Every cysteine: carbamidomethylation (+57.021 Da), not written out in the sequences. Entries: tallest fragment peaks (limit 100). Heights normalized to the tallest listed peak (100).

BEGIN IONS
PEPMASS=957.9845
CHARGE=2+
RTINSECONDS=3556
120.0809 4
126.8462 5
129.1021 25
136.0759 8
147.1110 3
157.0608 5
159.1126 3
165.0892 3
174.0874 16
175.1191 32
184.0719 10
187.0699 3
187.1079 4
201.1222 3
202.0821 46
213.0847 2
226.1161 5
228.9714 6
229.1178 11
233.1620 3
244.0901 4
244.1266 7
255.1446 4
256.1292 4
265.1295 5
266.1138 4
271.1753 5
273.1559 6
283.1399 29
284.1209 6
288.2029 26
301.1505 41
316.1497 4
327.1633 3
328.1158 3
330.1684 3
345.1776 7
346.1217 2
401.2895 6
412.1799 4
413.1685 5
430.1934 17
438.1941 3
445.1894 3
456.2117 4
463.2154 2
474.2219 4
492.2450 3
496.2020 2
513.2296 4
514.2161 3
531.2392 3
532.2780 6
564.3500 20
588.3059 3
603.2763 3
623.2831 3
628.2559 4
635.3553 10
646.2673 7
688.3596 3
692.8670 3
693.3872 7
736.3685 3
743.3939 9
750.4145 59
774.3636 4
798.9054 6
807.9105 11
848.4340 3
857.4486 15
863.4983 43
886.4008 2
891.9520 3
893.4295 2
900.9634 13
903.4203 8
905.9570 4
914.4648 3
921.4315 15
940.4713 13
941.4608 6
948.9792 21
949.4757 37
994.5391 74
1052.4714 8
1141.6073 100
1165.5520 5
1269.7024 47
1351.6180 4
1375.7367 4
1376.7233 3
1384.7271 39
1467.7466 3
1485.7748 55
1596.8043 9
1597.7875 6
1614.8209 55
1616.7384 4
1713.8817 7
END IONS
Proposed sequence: NSVETDKFMLGEYIIR [confident]
Mods: none
Intensity explained: 87%
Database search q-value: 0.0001
Precursor neutral mass: 1913.954 Da
Order not fixed by the main ion series: none
Explained peaks: imm(F) 120.0809, imm(Y) 136.0759, internal-SV-CO 159.1126, a2 174.0874, y1 175.1191, b2-H2O 184.0719, internal-GE 187.0699, internal-SV 187.1079, internal-VE-CO 201.1222, b2 202.0821, internal-VE 229.1178, y2-NH3 271.1753, a3 273.1559, b3-H2O 283.1399, b3-NH3 284.1209, y2 288.2029, b3 301.1505, internal-SVE 316.1497, internal-TDK-H2O 327.1633, internal-ETD-H2O 328.1158, internal-VET 330.1684, internal-TDK 345.1776, internal-ETD 346.1217, y3 401.2895, b4-H2O 412.1799, b4-NH3 413.1685, b4 430.1934, internal-VETD 445.1894, internal-LGEY 463.2154, internal-ETDK 474.2219, internal-TDKF 492.2450, b5-H2O 513.2296, b5-NH3 514.2161, b5 531.2392, y4 564.3500, b11-NH3++ 603.2763, b6-H2O 628.2559, y10++ 635.3553, b6 646.2673, y11++ 692.8670, y5 693.3872, y12++ 743.3939, y6 750.4145, b7 774.3636, y13-H2O++ 798.9054, y13++ 807.9105, y14-H2O++ 848.4340, y14++ 857.4486, y7 863.4983, y15-H2O++ 891.9520, y15++ 900.9634, b8-H2O 903.4203, b8 921.4315, precursor-H2O++ 948.9792, precursor-NH3++ 949.4757, y8 994.5391, b9 1052.4714, y9 1141.6073, b10 1165.5520, y10 1269.7024, b12 1351.6180, y11 1384.7271, y12 1485.7748, y13-H2O 1596.8043, y13-NH3 1597.7875, y13 1614.8209, y14 1713.8817

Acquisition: Sample conditions: organism: Metallosphaera javensis; material: whole cells; treatment: none (host monoculture). Protease used: trypsin. Spectra were acquired by HCD fragmentation; the instrument was Orbitrap Exploris 480.